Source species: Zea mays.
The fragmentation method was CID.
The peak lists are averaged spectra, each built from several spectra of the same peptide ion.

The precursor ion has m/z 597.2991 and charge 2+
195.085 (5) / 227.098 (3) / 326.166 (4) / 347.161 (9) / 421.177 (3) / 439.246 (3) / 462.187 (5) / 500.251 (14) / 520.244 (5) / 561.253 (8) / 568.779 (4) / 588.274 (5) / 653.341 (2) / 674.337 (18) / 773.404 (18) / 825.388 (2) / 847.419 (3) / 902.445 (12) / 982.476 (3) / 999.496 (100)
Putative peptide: GHPEVLVDGDR
Posterior probability: 0.99
Elemental formula: C50H80N16O18; Calculated monoisotopic mass: 1192.5836 Da; Explained intensity: 97%; Order not shown by the fragments: G9-R11
Matched peaks:
ion	m/z
b(2)	195.085
internal-PE	227.098
internal-PEV	326.166
y(3)	347.161
b(4)	421.177
internal-PEVL	439.246
y(4)	462.187
y(9)++	500.251
b(5)	520.244
y(5)	561.253
y(10)++	568.779
internal-PEVLVD	653.341
y(6)	674.337
y(7)	773.404
b(8)	847.419
y(8)	902.445
y(9)-NH3	982.476
y(9)	999.496